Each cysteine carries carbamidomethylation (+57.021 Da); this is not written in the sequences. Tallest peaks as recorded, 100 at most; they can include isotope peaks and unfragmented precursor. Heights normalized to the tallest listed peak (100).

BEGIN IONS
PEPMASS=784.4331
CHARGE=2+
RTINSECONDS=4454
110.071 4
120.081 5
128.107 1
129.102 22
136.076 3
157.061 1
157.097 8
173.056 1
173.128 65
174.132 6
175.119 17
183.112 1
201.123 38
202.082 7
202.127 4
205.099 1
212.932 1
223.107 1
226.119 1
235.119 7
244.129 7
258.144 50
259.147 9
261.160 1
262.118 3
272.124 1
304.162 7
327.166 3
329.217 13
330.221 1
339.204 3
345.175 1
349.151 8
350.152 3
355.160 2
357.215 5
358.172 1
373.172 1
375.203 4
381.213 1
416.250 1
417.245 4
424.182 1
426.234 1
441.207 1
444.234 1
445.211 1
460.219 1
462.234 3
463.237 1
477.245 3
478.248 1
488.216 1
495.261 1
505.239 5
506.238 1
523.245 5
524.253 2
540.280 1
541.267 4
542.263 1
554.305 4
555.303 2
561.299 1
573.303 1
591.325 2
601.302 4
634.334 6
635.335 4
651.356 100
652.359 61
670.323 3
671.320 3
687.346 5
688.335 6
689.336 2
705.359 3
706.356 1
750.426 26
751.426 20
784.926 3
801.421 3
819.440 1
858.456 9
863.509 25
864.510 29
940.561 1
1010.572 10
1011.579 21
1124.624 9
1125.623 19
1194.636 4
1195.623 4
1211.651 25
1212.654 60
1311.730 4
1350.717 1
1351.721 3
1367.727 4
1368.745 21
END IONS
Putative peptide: SIGVSNFLVPHLER
Confidence: 99%
PTMs: none | Molecular formula: C71H114N20O20 | Calculated monoisotopic mass: 1566.8518 Da | Precursor error: -0.1 ppm | Intensity explained: 73% | Bonds covered: 12 of 13 | Measured neutral mass: 1566.852 Da | Order taken from the database: S1-I2
Assigned peaks: y1 +R 175.119; y2 +E 304.162; y3 +L 417.245; y4 +H 554.305; y5 +P 651.356; y6 +V 750.426; y7 +L 863.509; y8 +F 1010.572; y9 +N 1124.624; y10 +S 1211.651; b2 +SI 201.123; b3 +G 258.144; b4 +V 357.215; b7 +SNF 705.359; y5-NH3 634.334; y10-NH3 1194.636; y12-NH3 1350.717; b2-H2O 183.112; b4-H2O 339.204; b5-H2O 426.234; b6-H2O 540.280; b6-NH3 541.267; b7-H2O 687.346; b7-NH3 688.335; b8-NH3 801.421; a2 173.128; a4 329.217; GV-CO internal 129.102; GV internal 157.097; SN internal 202.082; GVS-H2O internal 226.119; PH internal 235.119; GVS internal 244.129; FL internal 261.160; NF internal 262.118; SNF internal 349.151; GVSN internal 358.172; NFL internal 375.203; SNFL internal 462.234; PHLE internal 477.245; imm. H 110.071; imm. F 120.081; a2 13C 174.132; b2 13C 202.127; b3 13C 259.147; a4 13C 330.221; SNF internal 13C 350.152; SNFL internal 13C 463.237; PHLE internal 13C 478.248; y5-NH3 13C 635.335; y5 13C 652.359; b7-NH3 13C 689.336; b7 13C 706.356; y6 13C 751.426

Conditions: Organism of origin: Microbacterium sp. Recorded for this sample: strain: HG3. The digest was prepared with trypsin. The instrument used was Q Exactive HF.